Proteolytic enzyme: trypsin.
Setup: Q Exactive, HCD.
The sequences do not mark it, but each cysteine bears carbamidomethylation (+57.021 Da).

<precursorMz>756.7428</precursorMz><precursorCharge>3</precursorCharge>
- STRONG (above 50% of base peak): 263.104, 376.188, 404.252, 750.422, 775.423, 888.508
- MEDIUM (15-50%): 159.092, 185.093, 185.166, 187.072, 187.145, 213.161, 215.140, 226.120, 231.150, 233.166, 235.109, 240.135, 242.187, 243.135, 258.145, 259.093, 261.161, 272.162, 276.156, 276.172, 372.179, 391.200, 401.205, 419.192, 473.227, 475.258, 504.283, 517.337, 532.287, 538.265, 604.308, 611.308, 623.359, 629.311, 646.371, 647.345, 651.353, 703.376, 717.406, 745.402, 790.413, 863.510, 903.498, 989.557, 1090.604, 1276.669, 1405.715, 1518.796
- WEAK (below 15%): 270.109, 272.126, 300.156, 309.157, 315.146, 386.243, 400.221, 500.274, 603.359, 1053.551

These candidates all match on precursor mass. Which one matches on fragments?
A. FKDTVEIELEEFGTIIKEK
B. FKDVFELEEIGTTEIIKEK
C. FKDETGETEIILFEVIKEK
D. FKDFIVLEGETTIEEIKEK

D.

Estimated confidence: 99%
Fragment matches:
- y2, 276.156
- y3, 404.252
- y4, 517.337
- y6, 775.423
- y7, 888.508
- y8, 989.557
- y9, 1090.604
- y11, 1276.669
- y12, 1405.715
- y13, 1518.796
- b2, 276.172
- b3, 391.200
- b4, 538.265
- b5, 651.353
- b6, 750.422
- b7, 863.510
- y2-H2O, 258.145
- y3-H2O, 386.243
- a5, 623.359
- internal IV-CO, 185.166
- internal EG, 187.072
- internal TI-CO, 187.145
- internal IV, 213.161
- internal TI, 215.140
- internal FI-CO, 233.166
- internal DF-CO, 235.109
- internal IK, 242.187
- internal LE, 243.135
- internal EE, 259.093
- internal FI, 261.161
- internal DF, 263.104
- internal LEG, 300.156
- internal IEE, 372.179
- internal DFI, 376.188
- internal TIEE, 473.227
- internal DFIV, 475.258
- internal EEIK, 500.274
- internal KDFI, 504.283